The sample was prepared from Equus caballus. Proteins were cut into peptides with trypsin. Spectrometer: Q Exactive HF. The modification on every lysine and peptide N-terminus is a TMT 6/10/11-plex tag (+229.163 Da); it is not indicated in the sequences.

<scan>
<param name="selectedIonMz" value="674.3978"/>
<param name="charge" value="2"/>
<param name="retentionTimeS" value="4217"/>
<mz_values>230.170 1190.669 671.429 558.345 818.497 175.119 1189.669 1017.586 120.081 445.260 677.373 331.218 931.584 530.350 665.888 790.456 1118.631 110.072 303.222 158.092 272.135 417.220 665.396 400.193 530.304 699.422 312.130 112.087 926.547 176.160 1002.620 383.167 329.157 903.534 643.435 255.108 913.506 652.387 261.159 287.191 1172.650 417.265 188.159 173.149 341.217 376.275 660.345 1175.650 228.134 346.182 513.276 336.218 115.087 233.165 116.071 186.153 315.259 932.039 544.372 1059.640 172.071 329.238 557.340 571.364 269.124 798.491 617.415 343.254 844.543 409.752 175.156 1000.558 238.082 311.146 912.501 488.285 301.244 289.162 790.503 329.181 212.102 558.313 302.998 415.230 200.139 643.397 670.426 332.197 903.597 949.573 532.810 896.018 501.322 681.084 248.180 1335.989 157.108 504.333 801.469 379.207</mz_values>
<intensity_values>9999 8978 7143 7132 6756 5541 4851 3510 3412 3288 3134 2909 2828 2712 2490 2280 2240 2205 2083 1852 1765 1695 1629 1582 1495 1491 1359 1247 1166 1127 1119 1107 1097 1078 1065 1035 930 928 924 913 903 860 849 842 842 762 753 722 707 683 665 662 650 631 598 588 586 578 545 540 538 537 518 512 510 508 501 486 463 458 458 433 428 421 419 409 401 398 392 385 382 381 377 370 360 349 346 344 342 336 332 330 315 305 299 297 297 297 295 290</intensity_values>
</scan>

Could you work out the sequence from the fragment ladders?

The precursor's neutral mass is 1346.781 Da, given m/z 674.3978 and charge 2+.

In the y series, reading runs from the C-terminus and begins at water plus a proton (19.018):
y1 175.119: +156.101 = R
y2 289.162: +114.043 = N
y3 346.182: +57.020 = G
y4 417.220: +71.038 = A
y5 530.304: +113.084 = L/I
y6 677.373: +147.069 = F
y7 790.456: +113.083 = L/I
y8 903.534: +113.078 = L/I
y9 1017.586: +114.052 = N
Remaining mass between the last y ion and MH+: 330.20 = T with the terminal +229.16

b-ion series, N-terminus onward, starting at 1.007 (a proton):
b1 331.218: +330.211 = T with the terminal +229.16
b2 445.260: +114.042 = N
b3 558.345: +113.085 = L/I
b4 671.429: +113.084 = L/I
b5 818.497: +147.068 = F
b6 931.584: +113.087 = L/I
b7 1002.620: +71.036 = A
b8 1059.640: +57.020 = G
Going from the last b ion to the whole peptide (MH+ minus water): 270.14 = possibly N + R

The peptide in the match is TNLIFLAGNR, at 1346.787 Da by calculation. The masses do not tell L from I, so that choice is not read from the ladders.

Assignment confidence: 99%
Annotation:
| m/z | ion |
|---|---|
| 112.087 | imm. R-17 |
| 120.081 | imm. F |
| 157.108 | y1-18 |
| 158.092 | y1-17 |
| 172.071 | int GN |
| 175.119 | y1 |
| 200.139 | int NL-28 |
| 228.134 | int NL |
| 230.170 | cleaved tag |
| 233.165 | int IF-28 |
| 261.159 | int IF |
| 272.135 | y2-17 |
| 289.162 | y2 |
| 303.222 | a1 |
| 329.157 | y3-17 |
| 331.218 | b1 |
| 332.197 | int FLA |
| 341.217 | int NLI |
| 346.182 | y3 |
| 400.193 | y4-17 |
| 417.220 | y4 |
| 417.265 | a2 |
| 445.260 | b2 |
| 488.285 | int NLIF |
| 513.276 | y5-17 |
| 530.304 | y5 |
| 530.350 | a3 |
| 558.345 | b3 |
| 643.435 | a4 |
| 660.345 | y6-17 |
| 665.396 | prec-18^2 |
| 665.888 | prec-17^2 |
| 671.429 | b4 |
| 677.373 | y6 |
| 790.456 | y7 |
| 790.503 | a5 |
| 801.469 | b5-17 |
| 818.497 | b5 |
| 903.534 | y8 |
| 903.597 | a6 |
| 931.584 | b6 |
| 1000.558 | y9-17 |
| 1002.620 | b7 |
| 1017.586 | y9 |
| 1059.640 | b8 |
Likely interfering peptide: VIEQVQHINLLQK/3 at m/z 674.08, with y1 376.275, y2 504.333, b3 571.364, y3 617.415, b4 699.422, b5 798.491, y5 844.543, b6 926.547